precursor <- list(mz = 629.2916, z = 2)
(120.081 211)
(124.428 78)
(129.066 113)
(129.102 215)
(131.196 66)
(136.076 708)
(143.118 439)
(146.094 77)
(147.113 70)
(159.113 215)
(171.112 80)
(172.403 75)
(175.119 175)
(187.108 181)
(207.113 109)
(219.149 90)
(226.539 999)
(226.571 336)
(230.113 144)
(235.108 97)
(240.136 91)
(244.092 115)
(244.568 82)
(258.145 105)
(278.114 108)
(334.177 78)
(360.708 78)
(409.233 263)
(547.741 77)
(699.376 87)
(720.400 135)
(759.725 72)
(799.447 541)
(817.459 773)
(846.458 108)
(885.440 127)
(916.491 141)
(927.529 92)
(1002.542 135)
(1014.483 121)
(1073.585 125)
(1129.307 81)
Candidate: NEEGEFTYLR
Confidence: 90%
Molecular formula: C55H80N14O20; Error: +1.0 ppm; Matched intensity: 19%; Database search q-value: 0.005; Measured neutral mass: 1256.569 Da; Residues whose order the peaks leave open: N1-E2, G4-E5, F6-L9
Peak labels: 136.076: immonium Y | 120.081: immonium F | 175.119: y1 | 885.440: y7 | 1014.483: y8 | 244.092: b2 | 699.376: y5

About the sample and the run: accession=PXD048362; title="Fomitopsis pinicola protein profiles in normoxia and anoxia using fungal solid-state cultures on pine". The sample was taken from Fomitopsis pinicola. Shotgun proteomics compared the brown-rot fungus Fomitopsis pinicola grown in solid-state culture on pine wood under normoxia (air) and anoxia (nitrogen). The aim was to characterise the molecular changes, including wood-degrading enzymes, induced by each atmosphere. Digested with trypsin. The mass spectrometer used for acquisition was Orbitrap Exploris 480.